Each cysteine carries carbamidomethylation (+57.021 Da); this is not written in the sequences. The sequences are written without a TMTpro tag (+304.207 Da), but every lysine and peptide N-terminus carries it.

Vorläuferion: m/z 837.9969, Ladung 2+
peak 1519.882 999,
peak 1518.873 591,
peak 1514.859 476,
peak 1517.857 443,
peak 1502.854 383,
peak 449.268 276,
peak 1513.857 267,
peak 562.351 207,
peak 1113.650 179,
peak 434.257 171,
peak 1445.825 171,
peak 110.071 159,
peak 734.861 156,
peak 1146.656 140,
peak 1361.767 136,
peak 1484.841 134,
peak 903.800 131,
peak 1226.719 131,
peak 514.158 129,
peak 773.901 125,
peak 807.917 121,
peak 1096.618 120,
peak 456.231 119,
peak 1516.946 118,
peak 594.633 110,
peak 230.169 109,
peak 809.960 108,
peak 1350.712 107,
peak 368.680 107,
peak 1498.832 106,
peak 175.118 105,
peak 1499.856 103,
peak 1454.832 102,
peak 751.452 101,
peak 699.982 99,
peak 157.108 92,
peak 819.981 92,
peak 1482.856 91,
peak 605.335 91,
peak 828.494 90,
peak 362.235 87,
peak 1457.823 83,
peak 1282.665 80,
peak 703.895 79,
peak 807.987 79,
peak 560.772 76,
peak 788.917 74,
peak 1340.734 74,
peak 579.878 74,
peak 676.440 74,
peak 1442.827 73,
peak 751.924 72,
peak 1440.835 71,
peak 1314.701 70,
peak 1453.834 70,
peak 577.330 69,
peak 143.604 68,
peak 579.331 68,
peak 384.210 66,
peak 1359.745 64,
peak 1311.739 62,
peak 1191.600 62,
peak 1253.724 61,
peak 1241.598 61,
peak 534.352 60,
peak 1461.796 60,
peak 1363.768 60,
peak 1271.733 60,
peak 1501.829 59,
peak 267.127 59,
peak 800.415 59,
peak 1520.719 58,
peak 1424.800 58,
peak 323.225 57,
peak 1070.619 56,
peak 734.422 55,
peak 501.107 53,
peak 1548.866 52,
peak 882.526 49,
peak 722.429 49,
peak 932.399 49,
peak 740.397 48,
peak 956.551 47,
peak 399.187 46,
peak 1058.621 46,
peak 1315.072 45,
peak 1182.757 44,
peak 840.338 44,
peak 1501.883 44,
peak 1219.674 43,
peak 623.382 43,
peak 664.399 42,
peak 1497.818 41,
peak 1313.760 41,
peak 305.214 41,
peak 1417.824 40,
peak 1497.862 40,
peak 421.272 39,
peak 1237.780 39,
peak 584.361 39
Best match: GSLPQKSHGR (99%)
Modifications: only the fixed ones
Formula: C60[13C]14H125N19[15N]4O20
Calculated monoisotopic mass: 1673.9822 Da
Precursor mass error: -1.8 ppm
Cleavages seen: 6 of 9
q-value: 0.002
Protein match: Myelin basic protein (MBP, P02686)
Position in protein: 204-213
Organism: Homo sapiens
Termini: one end was not made by the enzyme
Fragment matches:
110.071	imm(H)
157.108	y1-H2O
175.118	y1
305.214	whole tag
362.235	b1
421.272	a2
449.268	b2
456.231	y4
534.352	a3
562.351	b3
722.429	b8^2
1096.618	y7-NH3
1113.650	y7
1226.719	y8
1313.760	y9
1482.856	b9-H2O

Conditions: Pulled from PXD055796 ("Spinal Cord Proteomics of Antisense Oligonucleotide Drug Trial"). Derived from Homo sapiens. Experimental condition: run type: fraction series; material: spinal cord tissue; extract: high-pH reversed-phase peptide fraction; fraction: 23. The digesting enzyme was trypsin. Instrument: Orbitrap Astral (fragmentation by HCD).